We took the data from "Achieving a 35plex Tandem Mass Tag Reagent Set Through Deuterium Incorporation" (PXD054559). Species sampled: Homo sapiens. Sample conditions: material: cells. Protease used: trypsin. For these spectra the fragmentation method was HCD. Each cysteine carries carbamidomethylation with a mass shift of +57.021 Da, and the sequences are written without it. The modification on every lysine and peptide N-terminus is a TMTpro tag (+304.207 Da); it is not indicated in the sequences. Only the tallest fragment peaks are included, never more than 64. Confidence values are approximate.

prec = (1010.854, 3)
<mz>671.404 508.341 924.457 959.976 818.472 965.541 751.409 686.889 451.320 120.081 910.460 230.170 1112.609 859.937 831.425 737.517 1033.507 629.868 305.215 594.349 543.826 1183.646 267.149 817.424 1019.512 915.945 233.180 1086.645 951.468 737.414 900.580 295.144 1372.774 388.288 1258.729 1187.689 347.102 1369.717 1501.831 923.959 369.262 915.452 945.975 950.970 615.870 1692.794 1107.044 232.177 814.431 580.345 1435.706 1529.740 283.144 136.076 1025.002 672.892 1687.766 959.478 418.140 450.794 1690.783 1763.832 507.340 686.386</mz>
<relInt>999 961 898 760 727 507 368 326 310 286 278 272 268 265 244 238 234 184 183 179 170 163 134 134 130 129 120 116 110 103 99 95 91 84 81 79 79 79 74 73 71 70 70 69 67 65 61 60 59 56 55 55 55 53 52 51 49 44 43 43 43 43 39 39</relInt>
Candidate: KYGETANECGEAFFFYGK
Match confidence: high, 99%
Modifications: only the fixed ones
Elemental formula: C121[13C]21H207N25[15N]6O39S
Taxon: Homo sapiens
Precursor neutral mass: 3029.540 Da
Residues the ladder does not order: G3-E4
Fragment assignments: {"y1": 451.320, "y2": 508.341, "y3": 671.404, "y4": 818.472, "y5": 965.541, "y6": 1112.609, "y7": 1183.646, "y9": 1369.717, "y10": 1529.740, "b1": 737.517, "b1^2": 369.262, "b2": 900.580, "b2^2": 450.794, "b4": 1086.645, "b4^2": 543.826, "b5": 1187.689, "b5^2": 594.349, "b6": 1258.729, "b6^2": 629.868, "b7": 1372.774, "b7^2": 686.889, "b8^2": 751.409, "b9^2": 831.425, "b10^2": 859.937, "b11^2": 924.457, "b12^2": 959.976, "b13^2": 1033.507, "b14^2": 1107.044, "b11-H2O^2": 915.452, "b11-NH3^2": 915.945, "b12-H2O^2": 950.970, "b12-NH3^2": 951.468, "b13-NH3^2": 1025.002, "internal-FF-CO": 267.149, "internal-FF": 295.144, "internal-ECG": 347.102, "internal-CGEA": 418.140, "immonium F": 120.081, "immonium Y": 136.076, "intact tag": 305.215}